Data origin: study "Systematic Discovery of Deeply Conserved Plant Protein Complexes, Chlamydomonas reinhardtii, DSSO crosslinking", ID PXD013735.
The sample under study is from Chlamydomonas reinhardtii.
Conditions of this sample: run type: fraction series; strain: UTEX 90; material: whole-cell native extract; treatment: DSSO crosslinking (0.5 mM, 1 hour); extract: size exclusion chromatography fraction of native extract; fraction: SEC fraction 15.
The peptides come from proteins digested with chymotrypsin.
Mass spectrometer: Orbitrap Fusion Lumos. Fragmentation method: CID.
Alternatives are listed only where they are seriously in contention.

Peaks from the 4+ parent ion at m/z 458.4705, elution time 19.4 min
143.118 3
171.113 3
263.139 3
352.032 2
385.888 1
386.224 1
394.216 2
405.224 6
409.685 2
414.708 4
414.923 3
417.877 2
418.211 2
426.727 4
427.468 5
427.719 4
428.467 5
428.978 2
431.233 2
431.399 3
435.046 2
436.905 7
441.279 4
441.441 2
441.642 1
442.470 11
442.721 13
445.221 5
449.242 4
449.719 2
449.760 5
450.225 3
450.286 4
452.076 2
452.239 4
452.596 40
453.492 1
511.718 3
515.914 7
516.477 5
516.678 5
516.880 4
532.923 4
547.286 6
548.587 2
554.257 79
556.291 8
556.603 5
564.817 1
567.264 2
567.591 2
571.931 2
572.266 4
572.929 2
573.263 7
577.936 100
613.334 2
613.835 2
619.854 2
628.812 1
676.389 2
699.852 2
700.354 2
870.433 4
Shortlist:
  VADM[Oxidation]AAKGM[Oxidation]DYEKEKL (confidence 90%)
Modified residues: oxidation on M4 and oxidation on M9 | Formula: C77H127N19O28S2 | Calculated monoisotopic mass: 1829.8539 Da | Mass error: -0.6 ppm | Bonds covered: 7 of 15 | Organism: Chlamydomonas reinhardtii | Precursor neutral mass: 1829.853 Da
Interpreted peaks: 577.936 y15+++ | 554.257 y14+++ | 442.721 precursor-CH4SO++++ 13C | 442.470 precursor-CH4SO++++ | 515.914 y13+++ | 405.224 y6++ | 171.113 b2 | 143.118 a2 | 511.718 b10++ | 567.264 b15+++ | 418.211 int. M[Oxidation]AAK | 700.354 y12++ 13C | 699.852 y12++ | 628.812 y10++